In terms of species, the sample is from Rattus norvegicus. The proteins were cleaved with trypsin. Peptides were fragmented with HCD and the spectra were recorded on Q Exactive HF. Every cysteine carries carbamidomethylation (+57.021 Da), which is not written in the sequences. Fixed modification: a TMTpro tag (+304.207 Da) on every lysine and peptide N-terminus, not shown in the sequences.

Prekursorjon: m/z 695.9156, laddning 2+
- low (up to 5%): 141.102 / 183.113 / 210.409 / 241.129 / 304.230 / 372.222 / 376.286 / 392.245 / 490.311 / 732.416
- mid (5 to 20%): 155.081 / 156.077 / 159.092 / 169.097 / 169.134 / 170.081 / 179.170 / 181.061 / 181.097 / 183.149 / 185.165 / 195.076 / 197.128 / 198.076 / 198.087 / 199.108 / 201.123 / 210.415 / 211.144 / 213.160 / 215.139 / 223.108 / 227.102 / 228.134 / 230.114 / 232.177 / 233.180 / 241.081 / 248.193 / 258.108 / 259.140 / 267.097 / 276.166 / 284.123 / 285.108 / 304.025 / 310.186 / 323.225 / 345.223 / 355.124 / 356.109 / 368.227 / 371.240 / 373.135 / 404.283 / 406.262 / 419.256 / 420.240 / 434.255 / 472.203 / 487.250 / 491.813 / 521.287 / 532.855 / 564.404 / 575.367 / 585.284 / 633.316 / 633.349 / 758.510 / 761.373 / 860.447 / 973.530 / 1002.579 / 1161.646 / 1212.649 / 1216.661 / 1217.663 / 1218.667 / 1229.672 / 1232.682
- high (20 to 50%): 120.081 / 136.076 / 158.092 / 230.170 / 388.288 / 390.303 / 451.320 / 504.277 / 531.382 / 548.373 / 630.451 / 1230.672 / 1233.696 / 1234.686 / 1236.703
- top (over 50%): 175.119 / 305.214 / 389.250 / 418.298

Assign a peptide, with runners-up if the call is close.
LLVQEDLTR
P(correct): 99%

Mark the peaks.
158.092 -> y1-NH3, 175.119 -> y1, 259.140 -> y2-NH3, 276.166 -> y2, 305.214 -> tag ion, 355.124 -> int(QED-H2O), 371.240 -> y3-H2O, 372.222 -> y3-NH3, 373.135 -> int(QED), 389.250 -> y3, 390.303 -> a1, 418.298 -> b1, 472.203 -> int(VQED), 487.250 -> y4-NH3, 504.277 -> y4, 531.382 -> b2, 630.451 -> b3, 633.316 -> y5, 758.510 -> b4, 761.373 -> y6, 860.447 -> y7, 973.530 -> y8, 1002.579 -> b6

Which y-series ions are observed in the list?
y1, y2, y3, y4, y5, y6, y7 and y8.

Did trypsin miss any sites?
Zero missed sites.

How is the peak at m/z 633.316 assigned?
The peak at m/z 633.316 comes from y5, that is, the last 5 residues (EDLTR), charge 1+.